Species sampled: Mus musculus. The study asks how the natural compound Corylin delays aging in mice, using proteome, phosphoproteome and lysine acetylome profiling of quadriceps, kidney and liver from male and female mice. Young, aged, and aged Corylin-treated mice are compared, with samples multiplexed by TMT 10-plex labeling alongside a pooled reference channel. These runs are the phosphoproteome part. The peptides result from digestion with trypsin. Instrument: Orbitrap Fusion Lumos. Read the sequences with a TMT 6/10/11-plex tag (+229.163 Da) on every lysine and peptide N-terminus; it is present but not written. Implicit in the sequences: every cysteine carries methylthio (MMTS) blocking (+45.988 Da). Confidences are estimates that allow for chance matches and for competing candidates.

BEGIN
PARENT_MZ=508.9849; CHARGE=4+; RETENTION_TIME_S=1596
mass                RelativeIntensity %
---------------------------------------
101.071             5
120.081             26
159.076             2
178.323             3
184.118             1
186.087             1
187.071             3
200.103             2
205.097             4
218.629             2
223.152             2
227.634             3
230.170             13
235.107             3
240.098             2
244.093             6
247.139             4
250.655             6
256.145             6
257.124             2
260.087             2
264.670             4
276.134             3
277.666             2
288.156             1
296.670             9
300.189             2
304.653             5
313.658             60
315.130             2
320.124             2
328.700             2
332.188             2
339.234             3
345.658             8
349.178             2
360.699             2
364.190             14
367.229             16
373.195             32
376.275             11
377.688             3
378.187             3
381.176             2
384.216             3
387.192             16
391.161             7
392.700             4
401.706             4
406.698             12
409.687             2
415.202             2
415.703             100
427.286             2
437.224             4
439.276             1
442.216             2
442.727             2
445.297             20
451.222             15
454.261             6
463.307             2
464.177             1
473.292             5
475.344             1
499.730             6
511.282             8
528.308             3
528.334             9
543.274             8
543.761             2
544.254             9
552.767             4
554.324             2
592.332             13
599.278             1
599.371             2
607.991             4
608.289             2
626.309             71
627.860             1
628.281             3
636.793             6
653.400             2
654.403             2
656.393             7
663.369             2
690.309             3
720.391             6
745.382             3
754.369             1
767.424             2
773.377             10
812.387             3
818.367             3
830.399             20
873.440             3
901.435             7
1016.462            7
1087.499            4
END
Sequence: HSGDFGADAQGAM[+15.9949]S[+79.9663]K
Confidence: high, 99%
Modified residues: oxidation on M13 and phosphorylation on S14 | Molecular formula: C76[13C]8H132N21[15N]2O31PS | Monoisotopic mass: 2031.9127 Da | Intensity explained: 80% | Bond coverage: 14 of 14 | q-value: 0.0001 | Protein match: Myoglobin (Mb, P04247) | Species: Mus musculus | Precursor neutral mass: 2031.910 Da | Order not shown by the fragments: none
Identified fragments: 101.071: Imm-Q; 120.081: Imm-F; 159.076: int(AD-28); 184.118: b1^2; 186.087: int(QG); 187.071: int(AD); 200.103: int(AQ); 205.097: int(FG); 218.629: b2-18^2; 223.152: y2-98^2; 227.634: b2^2; 230.170: tag ion; 244.093: int(GAD); 247.139: b3-18^2; 256.145: b3^2; 257.124: int(AQG); 260.087: int(SGD); 276.134: int(FGA); 296.670: y3-98^2; 304.653: b4-18^2; 313.658: b4^2; 315.130: int(DAQ); 320.124: int(GDF); 332.188: y4-98^2; 339.234: a1; 345.658: y3^2; 349.178: y4-64^2; 360.699: y5-98^2; 367.229: b1; 376.275: y1; 377.688: y5-64^2; 378.187: b5-18^2; 381.176: y4^2; 387.192: b5^2; 391.161: int(DFGA); 406.698: b6-18^2; 409.687: y5^2; 415.703: b6^2; 442.216: b7-18^2; 445.297: y2-98; 451.222: b7^2; 454.261: b2; 499.730: b8-18^2; 511.282: b3; 543.274: y2; 544.254: b9^2; 592.332: y3-98; 599.278: b10-18^2; 626.309: b4; 628.281: b11-17^2; 636.793: b11^2; 663.369: y4-98; 690.309: y3; 720.391: y5-98; 745.382: a5; 754.369: y5-64; 773.377: b5; 812.387: b6-18; 818.367: y5; 830.399: b6; 873.440: a7; 901.435: b7; 1016.462: b8; 1087.499: b9